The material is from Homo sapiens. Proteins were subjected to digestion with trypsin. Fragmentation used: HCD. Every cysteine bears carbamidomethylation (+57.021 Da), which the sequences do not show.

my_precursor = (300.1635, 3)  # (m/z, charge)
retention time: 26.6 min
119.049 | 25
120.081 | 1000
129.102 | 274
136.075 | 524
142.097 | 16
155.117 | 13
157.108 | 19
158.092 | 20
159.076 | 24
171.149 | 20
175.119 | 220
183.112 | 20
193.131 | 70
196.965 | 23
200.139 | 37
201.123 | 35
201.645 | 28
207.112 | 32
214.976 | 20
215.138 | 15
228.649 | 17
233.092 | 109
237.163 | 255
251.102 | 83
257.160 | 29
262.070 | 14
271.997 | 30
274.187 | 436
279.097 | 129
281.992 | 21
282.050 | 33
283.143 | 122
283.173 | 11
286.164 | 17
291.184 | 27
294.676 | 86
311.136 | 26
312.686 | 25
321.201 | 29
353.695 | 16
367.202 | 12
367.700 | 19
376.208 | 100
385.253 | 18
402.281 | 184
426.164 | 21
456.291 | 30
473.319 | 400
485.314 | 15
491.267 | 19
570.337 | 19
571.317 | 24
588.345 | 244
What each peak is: immonium F = 120.08; immonium Y = 136.08; y2 = 274.19; y4 = 473.32; y4++ = 237.16; y5 = 588.35; y1 = 175.12; y3 = 402.28; YD internal = 279.10; a2 = 283.14; y6++ = 376.21; y5++ = 294.68; YD-CO internal = 251.10; y3-NH3++ = 193.13; AK internal = 200.14; y4-NH3 = 456.29; y2-NH3 = 257.16; y3++ = 201.65; b2 = 311.14; y5-NH3 = 571.32; b3 = 426.16; y1-NH3 = 158.09; y5-H2O = 570.34; y1-H2O = 157.11; y3-NH3 = 385.25; y4-NH3++ = 228.65; y5-NH3++ = 286.16; y6-H2O++ = 367.20
Best candidate: FYDAKVR
Confidence in the match: very strong, 99%
Modified residues: none
Elemental formula: C42H63N11O11
Error: -2.4 ppm
Matched intensity: 82%
Protein's organism: Homo sapiens
Measured neutral mass: 897.469 Da